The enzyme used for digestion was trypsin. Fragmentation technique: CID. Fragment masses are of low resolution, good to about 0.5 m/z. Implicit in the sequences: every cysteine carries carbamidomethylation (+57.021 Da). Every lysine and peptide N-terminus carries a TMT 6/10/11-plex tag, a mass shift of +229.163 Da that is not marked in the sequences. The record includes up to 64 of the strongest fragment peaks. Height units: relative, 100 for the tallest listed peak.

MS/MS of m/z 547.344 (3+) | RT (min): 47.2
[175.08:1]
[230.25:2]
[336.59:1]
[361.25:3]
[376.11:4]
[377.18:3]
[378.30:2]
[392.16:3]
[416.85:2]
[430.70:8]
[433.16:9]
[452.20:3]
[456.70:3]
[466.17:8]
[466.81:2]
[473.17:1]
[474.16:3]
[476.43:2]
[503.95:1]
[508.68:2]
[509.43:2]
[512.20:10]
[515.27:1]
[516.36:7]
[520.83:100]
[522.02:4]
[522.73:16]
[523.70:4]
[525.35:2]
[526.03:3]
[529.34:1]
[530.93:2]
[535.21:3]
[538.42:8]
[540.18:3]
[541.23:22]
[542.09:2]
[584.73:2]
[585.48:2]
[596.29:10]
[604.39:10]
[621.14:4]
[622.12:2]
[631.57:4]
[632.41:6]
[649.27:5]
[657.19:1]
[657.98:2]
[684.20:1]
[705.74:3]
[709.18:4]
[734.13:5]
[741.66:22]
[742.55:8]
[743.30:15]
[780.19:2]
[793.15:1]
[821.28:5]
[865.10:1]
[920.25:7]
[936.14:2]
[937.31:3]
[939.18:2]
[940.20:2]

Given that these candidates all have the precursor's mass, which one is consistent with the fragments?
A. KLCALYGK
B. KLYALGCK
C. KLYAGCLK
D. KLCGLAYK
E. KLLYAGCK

Option A. A count of matched b and y ions gives 11 for A, 3 for B, 4 for C, 5 for D and 3 for E.

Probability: 98%
Assigned peaks:
m/z 376.11: y1
m/z 430.70: b3^2
m/z 433.16: y2
m/z 466.17: b4^2
m/z 522.73: b5^2
m/z 541.23: prec-H2O^3
m/z 596.29: y3
m/z 604.39: b6^2
m/z 709.18: y4